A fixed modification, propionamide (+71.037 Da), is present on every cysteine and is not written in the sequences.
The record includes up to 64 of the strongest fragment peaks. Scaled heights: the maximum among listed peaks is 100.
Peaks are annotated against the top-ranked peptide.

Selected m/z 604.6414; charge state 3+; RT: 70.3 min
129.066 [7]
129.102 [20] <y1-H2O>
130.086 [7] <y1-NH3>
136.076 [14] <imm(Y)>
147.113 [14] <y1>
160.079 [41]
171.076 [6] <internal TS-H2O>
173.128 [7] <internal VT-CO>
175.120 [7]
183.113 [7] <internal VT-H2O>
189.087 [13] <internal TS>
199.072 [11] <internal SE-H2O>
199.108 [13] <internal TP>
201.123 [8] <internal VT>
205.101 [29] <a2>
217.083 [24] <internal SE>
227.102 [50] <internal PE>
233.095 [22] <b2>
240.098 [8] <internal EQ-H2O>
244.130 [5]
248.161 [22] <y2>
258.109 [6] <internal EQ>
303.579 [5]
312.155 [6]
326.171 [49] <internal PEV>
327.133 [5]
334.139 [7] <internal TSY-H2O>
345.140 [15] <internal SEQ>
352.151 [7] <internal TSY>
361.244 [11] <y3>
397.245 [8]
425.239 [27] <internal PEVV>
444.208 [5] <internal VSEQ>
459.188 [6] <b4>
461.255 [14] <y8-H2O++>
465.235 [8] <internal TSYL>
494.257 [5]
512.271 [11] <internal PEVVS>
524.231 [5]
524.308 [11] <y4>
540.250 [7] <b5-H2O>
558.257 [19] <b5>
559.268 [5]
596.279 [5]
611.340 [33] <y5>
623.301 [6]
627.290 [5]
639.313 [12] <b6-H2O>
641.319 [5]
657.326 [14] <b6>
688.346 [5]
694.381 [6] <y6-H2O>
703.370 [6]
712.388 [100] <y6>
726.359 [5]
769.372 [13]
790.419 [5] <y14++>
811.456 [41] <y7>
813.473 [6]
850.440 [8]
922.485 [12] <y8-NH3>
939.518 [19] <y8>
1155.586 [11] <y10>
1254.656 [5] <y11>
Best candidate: MTPEVVSEQVTSYLTK
Estimated confidence: very high, 99%
Elemental formula: C79H130N18O28S
Theoretical neutral mass: 1810.9023 Da
Error: +0.1 ppm
Intensity explained: 82%
Backbone bonds with an ion: 12 of 15
From protein: Cytosolic non-specific dipeptidase (CNDP2, Q3ZC84)
Location: 348-363
Cleavage: one end was not made by the enzyme
Order not fixed by the main ion series: M1-T2, P3-E4, S7-E8

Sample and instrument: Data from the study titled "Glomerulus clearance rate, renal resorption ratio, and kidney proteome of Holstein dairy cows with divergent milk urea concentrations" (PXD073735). Sampled organism(s): Bos taurus. Recorded for this sample: strain: German Holstein; material: kidney cortex and medulla; medium: total mixed ration, 15% crude protein. Digestion was done with trypsin. MS used: Q Exactive HF.